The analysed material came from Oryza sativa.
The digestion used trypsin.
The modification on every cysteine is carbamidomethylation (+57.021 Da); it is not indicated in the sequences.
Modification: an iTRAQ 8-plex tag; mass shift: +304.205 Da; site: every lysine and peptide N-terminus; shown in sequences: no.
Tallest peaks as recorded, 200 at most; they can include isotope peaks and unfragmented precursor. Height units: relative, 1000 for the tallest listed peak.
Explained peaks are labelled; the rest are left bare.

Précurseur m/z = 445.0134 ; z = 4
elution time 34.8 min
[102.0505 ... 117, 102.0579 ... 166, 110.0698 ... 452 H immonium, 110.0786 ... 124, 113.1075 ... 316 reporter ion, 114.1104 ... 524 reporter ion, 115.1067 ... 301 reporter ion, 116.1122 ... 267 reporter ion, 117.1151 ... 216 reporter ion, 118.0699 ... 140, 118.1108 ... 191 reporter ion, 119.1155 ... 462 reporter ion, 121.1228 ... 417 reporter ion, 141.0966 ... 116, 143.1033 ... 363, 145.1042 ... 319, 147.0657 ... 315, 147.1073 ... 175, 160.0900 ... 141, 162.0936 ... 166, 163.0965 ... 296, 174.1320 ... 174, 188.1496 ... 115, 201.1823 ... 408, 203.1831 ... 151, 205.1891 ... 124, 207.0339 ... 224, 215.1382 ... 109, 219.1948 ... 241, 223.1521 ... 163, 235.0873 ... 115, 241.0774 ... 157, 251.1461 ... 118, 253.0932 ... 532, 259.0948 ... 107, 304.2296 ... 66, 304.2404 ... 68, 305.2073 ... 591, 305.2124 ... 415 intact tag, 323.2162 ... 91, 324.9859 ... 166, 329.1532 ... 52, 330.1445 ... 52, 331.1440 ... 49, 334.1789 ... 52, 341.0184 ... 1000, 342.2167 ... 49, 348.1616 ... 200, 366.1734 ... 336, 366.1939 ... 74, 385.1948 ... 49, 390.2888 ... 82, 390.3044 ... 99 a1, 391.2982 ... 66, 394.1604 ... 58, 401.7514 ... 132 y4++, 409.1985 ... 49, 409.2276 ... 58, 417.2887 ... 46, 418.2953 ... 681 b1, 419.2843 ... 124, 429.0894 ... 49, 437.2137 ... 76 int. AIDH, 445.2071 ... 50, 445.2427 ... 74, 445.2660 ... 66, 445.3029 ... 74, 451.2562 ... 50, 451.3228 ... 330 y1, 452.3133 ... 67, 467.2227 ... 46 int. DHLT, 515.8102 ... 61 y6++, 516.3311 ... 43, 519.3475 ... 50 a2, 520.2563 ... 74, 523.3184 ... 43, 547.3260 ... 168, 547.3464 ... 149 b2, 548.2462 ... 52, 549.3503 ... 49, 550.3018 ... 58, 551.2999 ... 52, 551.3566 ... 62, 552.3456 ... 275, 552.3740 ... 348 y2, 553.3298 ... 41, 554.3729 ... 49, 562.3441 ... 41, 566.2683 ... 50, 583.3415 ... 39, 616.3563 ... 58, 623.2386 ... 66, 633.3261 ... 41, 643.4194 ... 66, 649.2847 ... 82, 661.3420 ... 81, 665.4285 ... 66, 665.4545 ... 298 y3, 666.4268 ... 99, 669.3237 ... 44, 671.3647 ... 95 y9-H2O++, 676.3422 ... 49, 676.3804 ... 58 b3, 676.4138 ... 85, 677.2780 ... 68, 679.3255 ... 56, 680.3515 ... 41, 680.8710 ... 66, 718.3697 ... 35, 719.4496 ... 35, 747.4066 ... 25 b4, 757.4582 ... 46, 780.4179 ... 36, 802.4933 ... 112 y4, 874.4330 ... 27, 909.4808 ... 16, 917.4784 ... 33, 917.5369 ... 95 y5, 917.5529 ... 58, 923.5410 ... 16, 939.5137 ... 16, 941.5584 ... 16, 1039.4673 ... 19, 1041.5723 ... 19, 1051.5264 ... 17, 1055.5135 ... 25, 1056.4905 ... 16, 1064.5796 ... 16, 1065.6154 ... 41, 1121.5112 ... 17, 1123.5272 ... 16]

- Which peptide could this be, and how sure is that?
  LEEAIDHLTK
Assignment confidence: secure

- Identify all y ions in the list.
  y1, y2, y3, y4, y5 and y6.